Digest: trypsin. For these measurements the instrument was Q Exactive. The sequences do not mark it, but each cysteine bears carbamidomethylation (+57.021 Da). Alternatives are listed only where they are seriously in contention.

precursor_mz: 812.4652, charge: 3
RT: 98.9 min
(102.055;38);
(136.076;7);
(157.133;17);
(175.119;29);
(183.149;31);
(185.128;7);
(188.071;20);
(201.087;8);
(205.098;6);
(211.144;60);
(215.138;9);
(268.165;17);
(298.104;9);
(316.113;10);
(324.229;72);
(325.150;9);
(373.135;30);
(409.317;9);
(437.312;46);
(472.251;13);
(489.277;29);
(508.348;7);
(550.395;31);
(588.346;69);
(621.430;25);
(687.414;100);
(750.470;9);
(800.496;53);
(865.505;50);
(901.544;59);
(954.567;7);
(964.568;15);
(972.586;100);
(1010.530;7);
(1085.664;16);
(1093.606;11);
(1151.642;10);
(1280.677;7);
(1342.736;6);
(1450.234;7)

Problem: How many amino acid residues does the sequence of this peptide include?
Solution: It contains 23 residues.

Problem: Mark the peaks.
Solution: y1 +R at 175.12 | y4 +NSL at 489.28 | y5 +V at 588.35 | y6 +V at 687.41 | y7 +L at 800.50 | y8 +T at 901.54 | y9 +A at 972.59 | y10 +L at 1085.66 | b2 +PL at 211.14 | b3 +L at 324.23 | b4 +I at 437.31 | b5 +I at 550.40 | b6 +A at 621.43 | b7 +E at 750.47 | b8 +D at 865.51 | b9 +V at 964.57 | b10 +E at 1093.61 | y4-NH3 at 472.25 | y9-H2O at 954.57 | a2 at 183.15 | a4 at 409.32 | internal IA-CO at 157.13 | internal IA at 185.13 | internal AE at 201.09 | internal TL at 215.14 | internal AED-H2O at 298.10 | internal AED at 316.11 | imm. E at 102.06

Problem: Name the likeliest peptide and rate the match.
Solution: PLLIIAEDVEGEALATLVVNSLR (confidence 0.99)